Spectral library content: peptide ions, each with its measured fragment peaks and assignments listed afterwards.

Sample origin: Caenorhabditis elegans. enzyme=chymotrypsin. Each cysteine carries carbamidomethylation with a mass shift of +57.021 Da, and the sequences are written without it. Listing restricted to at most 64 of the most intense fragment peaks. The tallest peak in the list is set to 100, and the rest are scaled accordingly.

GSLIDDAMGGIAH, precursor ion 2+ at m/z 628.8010
117.102 6%
120.081 7%
133.043 17%
156.077 40% = y1
166.086 4%
173.129 2%
177.103 18%
187.087 3%
199.181 9%
201.124 3%
205.097 49%
209.104 4% = y2-H2O
212.140 3%
227.114 28% = y2
227.175 2%
232.112 9%
240.134 42% = b3-H2O
243.080 8%
246.124 6%
255.146 3%
258.145 16% = b3
260.107 37% = internal-AMG
263.085 9%
274.119 8%
280.112 9%
286.140 4%
302.099 6% = internal-DDA
304.166 28%
308.107 28%
317.128 2% = internal-AMGG
321.192 6%
326.117 100%
340.198 3% = y3
343.235 3%
344.146 3% = internal-IDD
355.161 2%
357.214 3%
365.128 8%
366.178 3%
384.187 2%
397.220 5% = y4
408.147 2%
415.183 2% = internal-IDDA
425.186 7%
432.155 3%
436.203 2%
454.241 15% = y5
464.197 3%
529.171 3%
545.240 2%
547.182 6%
585.282 10% = y6
632.271 2%
656.318 9% = y7
659.243 2%
660.265 4%
684.272 4%
702.282 9%
729.268 2%
771.345 9% = y8
774.266 3%
868.358 3% = y9-H2O
886.371 23% = y9
999.456 7% = y10
ID confidence: confident, 99%